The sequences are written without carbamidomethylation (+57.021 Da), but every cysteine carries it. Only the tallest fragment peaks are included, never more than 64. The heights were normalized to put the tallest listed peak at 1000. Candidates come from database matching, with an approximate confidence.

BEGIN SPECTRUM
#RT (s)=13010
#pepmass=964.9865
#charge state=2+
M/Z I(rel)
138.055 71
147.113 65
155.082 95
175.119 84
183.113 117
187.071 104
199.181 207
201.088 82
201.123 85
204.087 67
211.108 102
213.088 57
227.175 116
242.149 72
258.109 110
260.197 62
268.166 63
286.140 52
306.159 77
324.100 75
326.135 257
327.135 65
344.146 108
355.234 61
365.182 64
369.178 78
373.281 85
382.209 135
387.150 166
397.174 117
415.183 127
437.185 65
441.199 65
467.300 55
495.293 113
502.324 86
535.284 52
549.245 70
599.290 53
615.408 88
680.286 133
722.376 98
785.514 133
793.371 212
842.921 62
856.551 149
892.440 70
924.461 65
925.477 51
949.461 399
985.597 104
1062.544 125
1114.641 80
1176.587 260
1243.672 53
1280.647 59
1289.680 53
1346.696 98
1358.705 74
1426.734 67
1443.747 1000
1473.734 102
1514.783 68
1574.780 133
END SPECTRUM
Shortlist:
#1 EVDAAPGLNLGVIMNEMR, very strong, 99%
Modified residues: none | Formula: C81H137N23O27S2 | Calculated mass: 1927.9496 Da | Intensity explained: 58% | Cleavages seen: 14 of 17
Peaks accounted for: y1 = 175.119, y2 = 306.159, y4 = 549.245, y5 = 680.286, y6 = 793.371, y7 = 892.440, y8 = 949.461, y9 = 1062.544, y10 = 1176.587, y11 = 1289.680, y12 = 1346.696, y13 = 1443.747, y13++ = 722.376, y14 = 1514.783, b3 = 344.146, b4 = 415.183, b2-H2O = 211.108, b3-H2O = 326.135, b4-H2O = 397.174, a2 = 201.123, internal PG = 155.082, internal DA = 187.071, internal DAA = 258.109, internal PGL = 268.166, internal VDA = 286.140, internal PGLN = 382.209, internal PGLNL = 495.293

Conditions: Material from Homo sapiens was analysed. Sample details: material: colon mucosa biopsy (sigmoid); clinical group: ulcerative colitis (non-inflamed tissue); method: nanoLC C18, Q Exactive Plus, positive DDA, label-free. Which fragmentation method? HCD.